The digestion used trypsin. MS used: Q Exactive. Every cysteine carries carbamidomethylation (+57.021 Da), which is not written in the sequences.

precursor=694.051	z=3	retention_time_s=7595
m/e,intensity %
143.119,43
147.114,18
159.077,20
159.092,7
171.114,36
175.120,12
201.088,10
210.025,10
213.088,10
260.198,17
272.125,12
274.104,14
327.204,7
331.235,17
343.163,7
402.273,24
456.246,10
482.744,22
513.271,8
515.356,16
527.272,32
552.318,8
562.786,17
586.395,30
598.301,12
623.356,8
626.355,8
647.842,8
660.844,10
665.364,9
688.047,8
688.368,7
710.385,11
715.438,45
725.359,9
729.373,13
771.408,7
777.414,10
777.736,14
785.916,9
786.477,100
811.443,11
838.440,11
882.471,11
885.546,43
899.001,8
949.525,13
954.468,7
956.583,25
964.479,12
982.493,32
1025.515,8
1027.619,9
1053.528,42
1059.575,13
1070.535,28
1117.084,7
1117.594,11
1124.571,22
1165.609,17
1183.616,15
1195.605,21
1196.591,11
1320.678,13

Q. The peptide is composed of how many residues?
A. The peptide has 21 residues.

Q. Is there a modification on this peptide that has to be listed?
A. No.

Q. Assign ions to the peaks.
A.
147.11: y1
201.09: internal AE
260.20: y2
272.13: internal AEA
327.20: internal AIAA
331.24: y3
402.27: y4
515.36: y5
586.40: y6
688.05: precursor-H2O^3+
715.44: y7
725.36: b6
786.48: y8
838.44: b7
885.55: y9
956.58: y10
964.48: b9-H2O
982.49: b9
1027.62: y11
1053.53: b10
1124.57: b11
1195.61: b12

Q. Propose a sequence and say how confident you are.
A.
- VPYYTTLSGAAAVAEAIAALK 0.98
Likely co-fragmented peptide: VASADPDGYTLLLHHIGMATSATLYR, charge 4, m/z 694.10; its peaks: b2 171.11, y1 175.12, y4 552.32, y5 623.36, y6 710.39, y8 882.47, y10 1070.54, y11 1183.62, y12 1320.68